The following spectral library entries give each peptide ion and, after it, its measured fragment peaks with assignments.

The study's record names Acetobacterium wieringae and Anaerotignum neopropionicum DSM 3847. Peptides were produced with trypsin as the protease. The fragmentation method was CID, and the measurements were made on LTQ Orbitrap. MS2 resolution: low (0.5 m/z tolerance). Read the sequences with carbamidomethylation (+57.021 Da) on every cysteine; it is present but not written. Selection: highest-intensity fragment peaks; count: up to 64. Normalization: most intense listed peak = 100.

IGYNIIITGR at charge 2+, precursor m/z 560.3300
175.0 (46) [y(1)], 178.4 (14), 198.9 (16), 215.1 (13), 254.1 (16), 267.2 (11), 272.0 (18), 273.3 (22), 277.0 (23), 279.1 (12),
298.0 (42), 299.1 (32), 312.5 (13), 316.1 (100), 317.3 (20), 328.5 (30), 333.2 (99) [y(3)], 367.0 (24), 369.7 (16), 392.3 (22),
394.3 (36), 429.6 (20), 439.9 (20), 446.5 (82) [y(4)], 447.1 (15), 481.1 (15), 489.3 (13), 496.1 (12), 497.3 (35), 498.0 (29),
505.3 (17), 515.2 (53), 516.2 (58), 524.0 (46), 525.4 (79), 526.8 (29), 527.9 (22), 533.7 (42), 535.2 (31), 541.6 (25),
542.5 (84), 543.5 (25), 544.2 (27), 548.2 (11), 551.5 (21) [p-H2O^2], 614.4 (15), 616.4 (14), 629.4 (40), 646.4 (22), 657.3 (13),
672.7 (28) [y(6)], 674.3 (16) [b(6)], 686.6 (15), 689.6 (29), 729.4 (19), 747.0 (45), 770.3 (17), 782.4 (16), 784.9 (12), 827.0 (24),
840.4 (13), 842.6 (96), 989.6 (15) [y(9)-NH3], 1006.4 (23)
Confidence in the match: 95%

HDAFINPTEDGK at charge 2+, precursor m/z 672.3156
204.1 (10) [y(2)], 217.0 (3), 225.2 (3) [a(2)], 235.1 (12) [b(2)-H2O], 236.0 (5), 253.0 (38) [b(2)], 306.1 (35) [b(3)-H2O], 307.2 (3), 319.2 (13) [y(3)], 324.1 (12) [b(3)],
425.1 (6), 443.3 (12), 448.2 (3) [y(4)], 453.3 (4), 471.2 (24) [b(4)], 472.1 (7) [b(4) M+1], 549.3 (3) [y(5)], 556.4 (11), 566.7 (5), 568.2 (5),
584.2 (43) [b(5)], 585.4 (11) [b(5) M+1], 610.5 (3), 628.2 (15) [y(6)-H2O], 632.9 (13), 646.4 (72) [y(6)], 647.3 (9) [y(6) M+1], 653.6 (3), 654.6 (21), 655.3 (5),
662.9 (14), 663.6 (100) [p-H2O^2], 681.2 (7) [b(6)-NH3], 698.3 (40) [b(6)], 699.4 (11) [b(6) M+1], 742.6 (7), 760.3 (60) [y(7)], 761.4 (17) [y(7) M+1], 795.4 (3) [b(7)], 855.3 (4) [y(8)-H2O],
873.3 (46) [y(8)], 874.5 (18) [y(8) M+1], 888.3 (5), 896.3 (3) [b(8)], 1002.2 (3), 1008.4 (3) [b(9)-NH3], 1019.9 (5), 1020.5 (36) [y(9)], 1021.5 (16) [y(9) M+1], 1025.3 (17) [b(9)],
1026.4 (16), 1073.5 (10) [y(10)-H2O], 1074.6 (3) [y(10)-H2O M+1], 1090.9 (14), 1091.6 (88) [y(10)], 1092.6 (46) [y(10) M+1], 1123.4 (5) [b(10)-NH3], 1140.4 (25) [b(10)], 1141.5 (16) [b(10) M+1], 1188.1 (6),
1197.5 (3) [b(11)], 1206.4 (44) [y(11)], 1207.7 (15), 1216.7 (3)
Confidence in the match: 99%

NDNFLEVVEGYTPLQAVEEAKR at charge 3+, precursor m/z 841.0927
437.2 (4), 444.1 (4), 445.9 (5), 462.7 (4), 474.0 (4), 491.4 (8) [b(4)], 549.7 (3), 558.5 (6), 571.1 (11) [y(10)^2], 575.5 (6),
578.2 (4), 587.1 (6), 604.1 (10) [b(5)], 617.6 (4), 621.1 (24), 632.4 (8) [y(5)], 672.6 (8), 694.1 (4), 703.1 (15) [y(12)^2], 705.5 (4),
708.5 (7), 731.5 (84) [y(6) or y(13)^2], 738.5 (4), 770.3 (7), 775.2 (9), 787.1 (6), 795.5 (9), 796.3 (28) [y(14)^2 or b(14)^2], 797.6 (7), 798.2 (5),
808.7 (4), 812.4 (4), 814.6 (8), 815.3 (19) [b(7)-NH3], 816.2 (8) [b(7)-NH3 M+1], 823.5 (23), 827.1 (4), 829.5 (19), 886.7 (8), 895.1 (79) [y(16)^2],
913.6 (6), 914.3 (8), 918.1 (4), 931.0 (9), 950.5 (7), 959.5 (100) [y(17)^2], 960.2 (21), 977.4 (7), 989.1 (4), 996.9 (5),
1015.9 (67) [y(18)^2], 1016.6 (10), 1042.6 (4) [b(9)-H2O], 1043.5 (6), 1050.7 (5), 1060.2 (11), 1089.7 (36) [y(19)^2], 1140.7 (12) [y(10)], 1141.6 (7) [y(10) M+1], 1146.7 (46) [y(20)^2],
1147.3 (4), 1158.5 (6), 1209.2 (15), 1280.2 (6)
Confidence in the match: 99%